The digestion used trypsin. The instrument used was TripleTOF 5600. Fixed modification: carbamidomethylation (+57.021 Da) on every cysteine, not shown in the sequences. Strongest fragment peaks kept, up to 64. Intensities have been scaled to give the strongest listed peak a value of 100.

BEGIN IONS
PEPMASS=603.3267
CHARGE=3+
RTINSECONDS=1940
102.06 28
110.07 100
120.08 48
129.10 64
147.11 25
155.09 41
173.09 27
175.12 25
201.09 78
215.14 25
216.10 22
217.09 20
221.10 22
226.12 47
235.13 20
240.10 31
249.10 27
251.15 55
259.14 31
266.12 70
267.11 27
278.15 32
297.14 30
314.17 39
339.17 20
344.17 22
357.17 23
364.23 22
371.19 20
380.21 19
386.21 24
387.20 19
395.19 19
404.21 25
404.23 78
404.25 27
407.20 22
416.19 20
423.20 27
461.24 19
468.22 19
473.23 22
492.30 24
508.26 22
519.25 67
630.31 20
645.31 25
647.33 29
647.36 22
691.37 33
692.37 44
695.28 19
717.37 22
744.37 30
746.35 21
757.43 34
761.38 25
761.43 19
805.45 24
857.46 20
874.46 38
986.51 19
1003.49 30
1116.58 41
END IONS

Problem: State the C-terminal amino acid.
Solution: R, that is, arginine.

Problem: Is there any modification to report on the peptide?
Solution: No, there is none to report.

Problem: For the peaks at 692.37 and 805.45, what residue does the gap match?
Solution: The spacing comes out at 113.08. That corresponds to leucine or isoleucine (L/I), residue mass 113.08.

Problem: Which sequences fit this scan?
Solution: AELIHQIEINKDQTR
Estimated confidence: very strong, 99%

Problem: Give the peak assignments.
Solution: 175.12: y1 | 404.23: y3 | 519.25: y4 | 647.36: y5 | 761.38: y6 | 874.46: y7 | 1116.58: y9 | 691.37: y11++ | 201.09: b2 | 314.17: b3 | 692.37: b6 | 805.45: b7 | 259.14: y2-NH3 | 386.21: y3-H2O | 387.20: y3-NH3 | 744.37: y6-NH3 | 857.46: y7-NH3 | 173.09: a2 | 364.23: internal LIH | 102.06: imm E | 110.07: imm H

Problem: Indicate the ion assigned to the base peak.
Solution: Peak at m/z 110.07, assigned imm H: the immonium ion of histidine.

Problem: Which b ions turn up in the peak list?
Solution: b2, b3, b6 and b7.

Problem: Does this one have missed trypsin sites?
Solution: 1 found, after K11.

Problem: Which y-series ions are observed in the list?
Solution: y1, y3, y4, y5, y6, y7, y9 and y11.